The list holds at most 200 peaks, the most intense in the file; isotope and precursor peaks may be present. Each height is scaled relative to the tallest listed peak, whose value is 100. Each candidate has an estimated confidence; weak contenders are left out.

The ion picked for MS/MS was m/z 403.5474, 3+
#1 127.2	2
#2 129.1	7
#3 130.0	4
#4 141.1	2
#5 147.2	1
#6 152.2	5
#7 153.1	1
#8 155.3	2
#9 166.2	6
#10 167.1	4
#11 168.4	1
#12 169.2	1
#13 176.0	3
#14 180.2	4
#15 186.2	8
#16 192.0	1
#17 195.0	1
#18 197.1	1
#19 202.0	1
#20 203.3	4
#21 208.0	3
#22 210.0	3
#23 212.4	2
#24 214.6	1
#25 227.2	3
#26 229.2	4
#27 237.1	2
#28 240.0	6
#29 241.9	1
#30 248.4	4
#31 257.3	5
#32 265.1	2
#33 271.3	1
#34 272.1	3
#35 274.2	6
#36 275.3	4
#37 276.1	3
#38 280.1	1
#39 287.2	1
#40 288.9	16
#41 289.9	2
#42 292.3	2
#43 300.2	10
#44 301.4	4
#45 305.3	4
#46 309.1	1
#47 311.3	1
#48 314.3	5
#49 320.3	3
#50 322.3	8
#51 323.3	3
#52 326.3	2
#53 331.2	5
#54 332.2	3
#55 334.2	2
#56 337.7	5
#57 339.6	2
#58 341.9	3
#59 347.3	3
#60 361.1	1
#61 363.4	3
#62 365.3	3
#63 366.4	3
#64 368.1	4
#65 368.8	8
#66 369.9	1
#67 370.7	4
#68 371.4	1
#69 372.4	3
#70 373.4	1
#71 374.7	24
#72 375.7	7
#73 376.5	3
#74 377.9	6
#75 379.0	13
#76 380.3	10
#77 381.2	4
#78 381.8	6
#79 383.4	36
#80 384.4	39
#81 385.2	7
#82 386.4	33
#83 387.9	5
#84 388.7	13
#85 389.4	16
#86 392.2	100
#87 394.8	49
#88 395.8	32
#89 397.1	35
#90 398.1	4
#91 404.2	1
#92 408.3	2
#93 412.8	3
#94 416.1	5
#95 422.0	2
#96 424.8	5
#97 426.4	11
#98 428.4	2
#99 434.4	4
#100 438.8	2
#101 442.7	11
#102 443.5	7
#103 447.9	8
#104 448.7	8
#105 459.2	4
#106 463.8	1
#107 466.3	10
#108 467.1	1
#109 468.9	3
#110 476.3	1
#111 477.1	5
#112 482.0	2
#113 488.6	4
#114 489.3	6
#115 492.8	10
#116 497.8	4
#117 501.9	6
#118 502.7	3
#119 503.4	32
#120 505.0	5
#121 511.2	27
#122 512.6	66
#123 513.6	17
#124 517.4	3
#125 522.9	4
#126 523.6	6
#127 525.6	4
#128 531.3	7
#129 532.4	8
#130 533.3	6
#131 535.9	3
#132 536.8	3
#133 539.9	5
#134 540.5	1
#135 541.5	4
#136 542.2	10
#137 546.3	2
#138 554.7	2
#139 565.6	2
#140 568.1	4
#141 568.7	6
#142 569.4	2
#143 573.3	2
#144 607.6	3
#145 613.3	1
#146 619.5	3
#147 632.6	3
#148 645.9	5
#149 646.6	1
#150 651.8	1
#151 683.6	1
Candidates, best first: unidentified

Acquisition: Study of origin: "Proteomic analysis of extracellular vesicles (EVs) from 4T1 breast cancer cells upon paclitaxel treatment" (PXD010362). The sample analysed here came from Mus musculus. The peptides were measured on LTQ Orbitrap Elite. Low-resolution MS/MS; allow 0.5 m/z on fragment masses.